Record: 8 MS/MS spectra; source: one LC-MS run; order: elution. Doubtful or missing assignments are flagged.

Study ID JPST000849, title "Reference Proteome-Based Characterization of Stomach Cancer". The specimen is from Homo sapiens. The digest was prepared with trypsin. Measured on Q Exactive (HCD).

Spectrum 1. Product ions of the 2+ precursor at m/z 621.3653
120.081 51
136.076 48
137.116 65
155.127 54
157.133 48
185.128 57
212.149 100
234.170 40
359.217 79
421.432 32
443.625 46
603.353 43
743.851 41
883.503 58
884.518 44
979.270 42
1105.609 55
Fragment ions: y1 155.127 | y2 212.149 | y3 359.217 | y11 1105.609 | b2 234.170 | b9 883.503 | y1-H2O 137.116 | Imm-F 120.081
Possible peptides:
1) K[Label:13C(6)15N(2)]PGPGEPLVFGK[Label:13C(6)15N(2)]: favoured, 80%

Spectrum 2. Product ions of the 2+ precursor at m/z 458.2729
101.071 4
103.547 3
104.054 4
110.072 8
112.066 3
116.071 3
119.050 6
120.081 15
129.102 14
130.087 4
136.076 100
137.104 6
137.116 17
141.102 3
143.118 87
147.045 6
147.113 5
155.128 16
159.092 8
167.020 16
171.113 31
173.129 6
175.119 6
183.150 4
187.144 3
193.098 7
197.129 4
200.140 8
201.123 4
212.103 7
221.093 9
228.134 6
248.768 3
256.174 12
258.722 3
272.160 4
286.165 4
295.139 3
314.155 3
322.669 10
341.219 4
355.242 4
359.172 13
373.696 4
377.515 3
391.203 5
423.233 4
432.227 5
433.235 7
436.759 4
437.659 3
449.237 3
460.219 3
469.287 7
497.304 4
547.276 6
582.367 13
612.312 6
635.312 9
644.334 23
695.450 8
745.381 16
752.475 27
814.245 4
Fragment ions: y1 155.128 | y2 256.174 | y3 355.242 | y4 469.287 | y5 582.367 | y6 695.450 | y7 752.475 | b2 221.093 | y1-H2O 137.116 | a2 193.098 | int LLN 341.219 | Imm-Y 136.076
Possible peptides:
1) YGLLNVTK[Label:13C(6)15N(2)]: secure, 99%

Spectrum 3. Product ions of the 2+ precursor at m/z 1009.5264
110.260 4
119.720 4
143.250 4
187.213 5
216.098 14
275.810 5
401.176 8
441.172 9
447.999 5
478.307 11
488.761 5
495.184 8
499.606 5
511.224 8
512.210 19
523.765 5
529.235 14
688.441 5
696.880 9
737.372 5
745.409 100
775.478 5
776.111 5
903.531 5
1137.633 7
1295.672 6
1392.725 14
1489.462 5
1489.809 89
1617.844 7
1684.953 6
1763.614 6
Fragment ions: y4 478.307 | y6 688.441 | y7 775.478 | y8 903.531 | y10 1137.633 | y13²⁺ 696.880 | y14 1489.809 | y14²⁺ 745.409 | b2 216.098 | b4 401.176 | b6 529.235 | b5-NH3 441.172 | b6-H2O 511.224 | b6-NH3 512.210
Possible peptides:
1) NTNAGAPPGTAYQSPLPLSR[Label:13C(6)]: probable, 90%

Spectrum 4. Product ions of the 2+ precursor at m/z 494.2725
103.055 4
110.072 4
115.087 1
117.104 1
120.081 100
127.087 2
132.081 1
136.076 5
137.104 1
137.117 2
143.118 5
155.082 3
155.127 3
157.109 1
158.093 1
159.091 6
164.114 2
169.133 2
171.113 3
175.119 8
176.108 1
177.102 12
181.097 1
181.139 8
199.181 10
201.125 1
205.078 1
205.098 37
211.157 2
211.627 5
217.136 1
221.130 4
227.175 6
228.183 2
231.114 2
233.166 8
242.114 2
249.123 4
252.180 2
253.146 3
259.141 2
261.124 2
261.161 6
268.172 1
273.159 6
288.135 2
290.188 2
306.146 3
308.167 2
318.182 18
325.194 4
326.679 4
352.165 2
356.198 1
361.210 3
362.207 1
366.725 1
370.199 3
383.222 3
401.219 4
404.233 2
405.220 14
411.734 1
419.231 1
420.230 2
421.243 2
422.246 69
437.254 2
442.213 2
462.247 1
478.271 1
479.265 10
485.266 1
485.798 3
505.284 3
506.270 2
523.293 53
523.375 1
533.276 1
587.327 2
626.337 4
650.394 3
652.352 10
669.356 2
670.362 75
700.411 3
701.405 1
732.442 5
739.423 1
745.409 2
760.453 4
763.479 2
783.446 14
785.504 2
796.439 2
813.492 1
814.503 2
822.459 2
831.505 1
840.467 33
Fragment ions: y1 181.139 | y2 268.172 | y3 325.194 | y4 422.246 | y4²⁺ 211.627 | y5 523.293 | y6 670.362 | y7 783.446 | y8 840.467 | b2 205.098 | b3 318.182 | y1-NH3 164.114 | y3-NH3 308.167 | y4-H2O 404.233 | y4-NH3 405.220 | y5-H2O 505.284 | y5-NH3 506.270 | y5-H2O²⁺ 253.146 | y6-H2O 652.352 | y6-H2O²⁺ 326.679 | y7-H2O²⁺ 383.222 | y8-H2O 822.459 | y8-H2O²⁺ 411.734 | a2 177.102 | a3 290.188 | precursor-H2O²⁺ 485.266 | int PG-CO 127.087 | int GL-CO 143.118 | int PG 155.082 | int GL 171.113 | int FT-CO 221.130 | int FT-H2O 231.114 | int LF-CO 233.166 | int PGS 242.114 | int FT 249.123 | int LF 261.161 | int LFT 362.207 | int GLFT 419.231 | Imm-F 120.081
Possible peptides:
1) FGLFTPGSR[Label:13C(6)]: secure, 99%

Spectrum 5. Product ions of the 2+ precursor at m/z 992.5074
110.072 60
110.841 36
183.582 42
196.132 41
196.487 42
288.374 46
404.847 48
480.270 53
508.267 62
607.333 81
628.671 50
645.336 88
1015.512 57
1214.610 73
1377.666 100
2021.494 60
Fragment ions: y5 645.336 | y9 1015.512 | y12 1214.610 | y13 1377.666 | b4 508.267 | b5 607.333 | a4 480.270 | Imm-H 110.072
Possible peptides:
1) LWAHVYAGAPVSSPEYTK[Label:13C(6)15N(2)]: probable, 90%

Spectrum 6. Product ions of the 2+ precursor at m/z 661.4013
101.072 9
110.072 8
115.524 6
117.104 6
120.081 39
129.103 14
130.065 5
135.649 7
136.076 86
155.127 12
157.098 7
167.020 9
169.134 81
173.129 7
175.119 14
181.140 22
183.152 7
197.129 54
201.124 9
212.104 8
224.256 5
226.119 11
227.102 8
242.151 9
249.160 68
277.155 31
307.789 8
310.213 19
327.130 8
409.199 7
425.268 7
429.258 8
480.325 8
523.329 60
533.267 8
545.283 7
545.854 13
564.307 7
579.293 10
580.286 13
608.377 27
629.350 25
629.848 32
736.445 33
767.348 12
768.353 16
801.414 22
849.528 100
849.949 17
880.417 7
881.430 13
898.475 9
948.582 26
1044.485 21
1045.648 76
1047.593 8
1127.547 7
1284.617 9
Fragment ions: y1 181.140 | y4 480.325 | y5 608.377 | y6 736.445 | y7 849.528 | y7²⁺ 425.268 | y9 1045.648 | y9²⁺ 523.329 | b2 277.155 | a2 249.160 | int PV-CO 169.134 | int SL-CO 173.129 | int PV 197.129 | int SL 201.124 | int LQ 242.151 | int PVL 310.213 | Imm-Q 101.072 | Imm-Y 136.076
Possible peptides:
1) LYPVLQQSLVR[Label:13C(6)]: secure, 99%

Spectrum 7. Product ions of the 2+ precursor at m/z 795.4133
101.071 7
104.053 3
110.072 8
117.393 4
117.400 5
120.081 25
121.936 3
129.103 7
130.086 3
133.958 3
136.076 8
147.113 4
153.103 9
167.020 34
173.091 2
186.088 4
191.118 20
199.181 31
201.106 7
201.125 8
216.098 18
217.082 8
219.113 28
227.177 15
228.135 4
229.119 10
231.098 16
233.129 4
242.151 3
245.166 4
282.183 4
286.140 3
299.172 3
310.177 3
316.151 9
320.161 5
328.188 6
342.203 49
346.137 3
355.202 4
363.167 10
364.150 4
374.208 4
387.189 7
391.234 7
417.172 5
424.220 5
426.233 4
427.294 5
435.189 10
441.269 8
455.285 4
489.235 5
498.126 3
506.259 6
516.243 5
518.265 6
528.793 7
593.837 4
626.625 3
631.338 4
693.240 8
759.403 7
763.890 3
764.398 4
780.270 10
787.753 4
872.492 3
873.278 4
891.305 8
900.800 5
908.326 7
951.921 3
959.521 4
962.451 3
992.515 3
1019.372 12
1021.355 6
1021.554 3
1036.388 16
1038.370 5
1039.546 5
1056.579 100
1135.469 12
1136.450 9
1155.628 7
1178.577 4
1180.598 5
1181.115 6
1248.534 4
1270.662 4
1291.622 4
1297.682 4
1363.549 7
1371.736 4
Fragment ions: y3 355.202 | y4 518.265 | y5 631.338 | y6 759.403 | y7 872.492 | y8 959.521 | y9 1056.579 | y9²⁺ 528.793 | y10 1155.628 | y11 1270.662 | y12 1371.736 | b2 219.113 | b3 320.161 | b4 435.189 | y9-NH3 1039.546 | b2-H2O 201.106 | b4-H2O 417.172 | b5-H2O 516.243 | a2 191.118 | int TDV 316.151 | int FTD-H2O 346.137 | int FTD 364.150 | int PSIQ 426.233 | Imm-Q 101.071 | Imm-F 120.081 | Imm-Y 136.076
Possible peptides:
1) AFTDVPSIQIYSSR[Label:13C(6)]: probable, 90%

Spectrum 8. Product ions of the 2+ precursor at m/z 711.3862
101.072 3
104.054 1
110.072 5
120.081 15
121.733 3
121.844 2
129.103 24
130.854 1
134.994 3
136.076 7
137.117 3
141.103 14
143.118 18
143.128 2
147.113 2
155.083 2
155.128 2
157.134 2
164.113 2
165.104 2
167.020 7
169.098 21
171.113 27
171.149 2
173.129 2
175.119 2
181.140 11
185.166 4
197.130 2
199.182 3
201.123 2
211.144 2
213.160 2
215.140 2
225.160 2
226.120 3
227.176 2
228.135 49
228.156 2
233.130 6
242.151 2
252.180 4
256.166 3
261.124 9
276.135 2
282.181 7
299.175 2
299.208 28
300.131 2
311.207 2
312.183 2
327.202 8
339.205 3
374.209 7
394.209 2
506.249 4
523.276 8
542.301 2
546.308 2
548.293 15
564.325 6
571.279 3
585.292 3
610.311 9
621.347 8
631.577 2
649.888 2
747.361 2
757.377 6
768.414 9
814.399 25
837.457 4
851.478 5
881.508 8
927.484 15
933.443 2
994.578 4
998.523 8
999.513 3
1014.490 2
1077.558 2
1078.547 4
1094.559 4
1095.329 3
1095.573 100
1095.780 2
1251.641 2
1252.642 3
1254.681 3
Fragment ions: y1 181.140 | y4 523.276 | y5 610.311 | y6 757.377 | y7 814.399 | y8 927.484 | y9 998.523 | y10 1095.573 | y10²⁺ 548.293 | b2 171.113 | b3 228.135 | b4 327.202 | y1-NH3 164.113 | y4-NH3 506.249 | y10-H2O 1077.558 | y10-NH3 1078.547 | a2 143.118 | a4 299.208 | int PA-CO 141.103 | int PA 169.098 | int VP 197.130 | int ALG 242.151 | int VGV 256.166 | int PAL 282.181 | int PALG 339.205 | Imm-M 104.054 | Imm-F 120.081
Possible peptides:
1) AVGVPALGFSPMNR[Label:13C(6)]: secure, 99%